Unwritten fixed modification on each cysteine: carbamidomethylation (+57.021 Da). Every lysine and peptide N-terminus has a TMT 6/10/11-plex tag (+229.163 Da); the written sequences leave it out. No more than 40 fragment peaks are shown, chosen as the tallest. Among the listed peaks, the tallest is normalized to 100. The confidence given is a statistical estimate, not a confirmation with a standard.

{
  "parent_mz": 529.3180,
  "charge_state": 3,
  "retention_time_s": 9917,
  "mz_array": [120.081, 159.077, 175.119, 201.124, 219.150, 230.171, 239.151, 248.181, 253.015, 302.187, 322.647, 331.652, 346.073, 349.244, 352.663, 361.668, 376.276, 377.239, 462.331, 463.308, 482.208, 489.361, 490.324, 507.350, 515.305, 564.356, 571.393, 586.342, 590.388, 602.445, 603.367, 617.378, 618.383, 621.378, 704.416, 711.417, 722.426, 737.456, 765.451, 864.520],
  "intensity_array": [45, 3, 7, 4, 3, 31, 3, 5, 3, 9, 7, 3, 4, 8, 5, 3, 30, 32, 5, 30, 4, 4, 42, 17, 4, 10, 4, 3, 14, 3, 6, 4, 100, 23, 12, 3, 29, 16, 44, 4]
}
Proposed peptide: FLQFVTGTSK
Probability correct: 99%
Modified residues: only the fixed ones | Molecular formula: C69[13C]8H122N14[15N]2O19 | Calculated mass: 1584.9281 Da | Mass error: +2.5 ppm | Bond coverage: 9 of 9 | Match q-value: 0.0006 | Source protein: E3 ubiquitin-protein ligase HUWE1 (HUWE1, Q7Z6Z7) | Location: 4296-4305 | Residues whose order the peaks leave open: none
Labelled peaks:
120.081	imm(F)
159.077	internal TG
201.124	internal VT
230.171	tag ion
302.187	y4-H2O(2+)
349.244	a1
376.276	y1
377.239	b1
462.331	a2
463.308	y2
490.324	b2
564.356	y3
590.388	a3
603.367	y4-H2O
618.383	b3
621.378	y4
704.416	y5-H2O
722.426	y5
737.456	a4
765.451	b4
864.520	b5

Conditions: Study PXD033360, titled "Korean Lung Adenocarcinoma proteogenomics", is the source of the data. Organism(s): Homo sapiens. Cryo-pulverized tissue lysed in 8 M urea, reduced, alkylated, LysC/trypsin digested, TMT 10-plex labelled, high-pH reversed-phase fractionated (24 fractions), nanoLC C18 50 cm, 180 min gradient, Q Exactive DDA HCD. Recorded for this sample: material: lung tissue; clinical group: never-smoker lung adenocarcinoma without EGFR or ALK alteration; extract: tryptic peptides, high-pH reversed-phase fraction, global proteome; fraction: 11. The digesting enzyme was trypsin. Spectra from Q Exactive, fragmentation method HCD.